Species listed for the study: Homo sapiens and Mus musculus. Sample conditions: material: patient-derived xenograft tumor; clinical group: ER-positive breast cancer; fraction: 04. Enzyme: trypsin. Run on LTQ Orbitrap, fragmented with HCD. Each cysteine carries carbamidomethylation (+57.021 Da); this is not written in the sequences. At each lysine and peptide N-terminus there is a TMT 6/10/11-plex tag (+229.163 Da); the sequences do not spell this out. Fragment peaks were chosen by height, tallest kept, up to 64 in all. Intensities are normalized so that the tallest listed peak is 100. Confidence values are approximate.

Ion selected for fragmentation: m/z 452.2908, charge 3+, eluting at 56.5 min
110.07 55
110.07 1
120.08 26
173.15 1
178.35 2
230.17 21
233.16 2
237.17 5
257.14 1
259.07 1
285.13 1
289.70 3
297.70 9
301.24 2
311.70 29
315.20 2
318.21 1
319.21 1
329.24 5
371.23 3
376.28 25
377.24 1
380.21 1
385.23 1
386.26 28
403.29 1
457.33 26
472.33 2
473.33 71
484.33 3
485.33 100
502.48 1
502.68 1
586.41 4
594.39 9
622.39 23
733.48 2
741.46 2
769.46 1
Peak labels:
y1 +K	376.28
y2 +P	473.33
y2(2+)	237.17
y3 +L	586.41
y4 +F	733.48
b1 +V	329.24
b2 +G	386.26
b3 +V	485.33
b4 +H	622.39
b4(2+)	311.70
b5 +F	769.46
b5(2+)	385.23
a1	301.24
a3	457.33
a4	594.39
a5	741.46
internal HF-CO	257.14
internal HF	285.13
immonium H	110.07
immonium F	120.08
cleaved tag	230.17
Best candidate: VGVHFLPK (prob. 0.99)
Modifications: only the fixed ones
Formula: C60[13C]8H109N13[15N]2O13
Monoisotopic mass: 1353.8538 Da
Precursor error: -2.4 ppm
Matched intensity: 92%
Bonds covered: 7 of 7
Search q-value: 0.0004